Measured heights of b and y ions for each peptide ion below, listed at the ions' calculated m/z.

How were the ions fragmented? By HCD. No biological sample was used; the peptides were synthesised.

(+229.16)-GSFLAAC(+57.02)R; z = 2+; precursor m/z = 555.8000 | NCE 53
175.119 58 y1
287.192 18 b1
335.150 8 y2
374.224 69 b2
406.187 5 y3
477.224 8 y4
521.292 100 b3
590.308 3 y5
634.376 37 b4
705.413 10 b5

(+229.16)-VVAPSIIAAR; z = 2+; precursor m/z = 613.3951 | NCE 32
175.119 51 y1
246.156 3 y2
317.193 4 y3
329.239 83 b1
428.307 47 b2
430.277 3 y4
499.344 51 b3
543.361 2 y5
596.397 1 b4
630.393 3 y6
683.429 20 b5
727.446 53 y7
796.513 52 b6
798.483 50 y8
897.552 100 y9
909.597 21 b7
980.634 18 b8
1051.671 17 b9

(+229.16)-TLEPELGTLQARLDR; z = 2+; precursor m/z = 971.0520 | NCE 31
175.119 29 y1
331.218 11 b1
403.230 2 y3
444.302 7 b2
571.836 1 y10^2
573.345 36 b3
684.883 15 y12^2
769.941 1 b12^2
799.440 8 b5
805.947 1 y14^2
883.996 100 b14^2
912.524 3 b6
969.545 2 b7
1029.580 1 y9
1070.593 1 b8
1142.664 5 y10
1368.759 11 y12
1766.985 14 b14

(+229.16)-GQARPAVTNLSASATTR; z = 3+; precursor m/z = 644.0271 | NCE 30
175.119 81 y1
276.167 7 y2
287.192 5 b1
321.698 100 b4^2
377.214 6 y3
405.743 7 b6^2
415.250 12 b2
448.251 8 y4
455.277 19 b7^2
486.287 12 b3
505.801 16 b8^2
535.283 27 y5
562.822 53 b9^2
606.321 38 y6
619.364 42 b10^2
662.880 47 b11^2
693.353 95 y7
698.399 52 b12^2
722.897 5 y14^2
741.915 58 b13^2
758.416 12 y15^2
777.433 60 b14^2
806.437 48 y8
822.445 10 y16^2
827.957 53 b15^2
878.481 40 b16^2
920.480 37 y9
1021.527 46 y10
1120.596 10 y11
1288.686 69 y13

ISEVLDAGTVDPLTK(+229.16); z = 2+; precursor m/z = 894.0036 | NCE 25
201.123 3 b2
330.166 14 b3
376.276 24 y1
429.234 31 b4
477.323 10 y2
542.318 5 b5
590.407 3 y3
657.345 11 b6
679.890 4 y11^2
687.460 100 y4
728.383 13 b7
729.424 21 y12^2
785.404 6 b8
802.487 75 y5
901.556 31 y6
985.520 4 b10
1002.603 22 y7
1059.625 62 y8
1130.662 23 y9
1245.689 33 y10
1358.773 15 y11